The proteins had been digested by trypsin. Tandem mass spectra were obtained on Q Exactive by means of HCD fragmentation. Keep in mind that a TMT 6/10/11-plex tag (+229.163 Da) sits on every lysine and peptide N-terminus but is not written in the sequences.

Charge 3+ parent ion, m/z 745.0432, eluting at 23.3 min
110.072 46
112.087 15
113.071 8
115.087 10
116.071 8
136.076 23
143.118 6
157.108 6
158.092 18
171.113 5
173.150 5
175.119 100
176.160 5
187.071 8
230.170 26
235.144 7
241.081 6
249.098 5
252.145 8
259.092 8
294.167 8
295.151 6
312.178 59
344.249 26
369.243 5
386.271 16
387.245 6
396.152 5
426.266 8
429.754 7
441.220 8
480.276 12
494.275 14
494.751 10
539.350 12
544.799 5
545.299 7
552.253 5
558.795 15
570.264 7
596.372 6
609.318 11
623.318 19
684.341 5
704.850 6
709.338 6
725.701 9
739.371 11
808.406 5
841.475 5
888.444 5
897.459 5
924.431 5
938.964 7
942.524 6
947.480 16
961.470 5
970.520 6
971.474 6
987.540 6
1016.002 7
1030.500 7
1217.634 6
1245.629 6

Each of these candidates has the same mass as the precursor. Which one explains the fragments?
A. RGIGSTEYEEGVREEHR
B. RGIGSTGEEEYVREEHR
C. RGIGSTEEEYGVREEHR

Answer: B, RGIGSTGEEEYVREEHR.

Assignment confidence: almost certain, 99%
Matched peaks:
110.072: immonium H
112.087: immonium R-NH3
136.076: immonium Y
143.118: int. GI-CO
157.108: y1-H2O
158.092: y1-NH3
171.113: int. GI
175.119: y1
187.071: int. GE
230.170: cleaved tag
241.081: int. EE-H2O
259.092: int. EE
294.167: y2-H2O
295.151: y2-NH3
312.178: y2
386.271: b1
396.152: int. EEH
426.266: b2-NH3
429.754: b7++
441.220: y3
494.275: b8++
494.751: y7++
539.350: b3-NH3
552.253: y4-H2O
558.795: b9++
570.264: y4
596.372: b4-NH3
623.318: b10++
704.850: b11++
709.338: y5-NH3
739.371: p-NH3+++
808.406: y6-NH3
841.475: b7-NH3
888.444: b14-NH3++
924.431: y16++
961.470: b15++
970.520: b8-NH3
971.474: y7-NH3
987.540: b8
1217.634: a10
1245.629: b10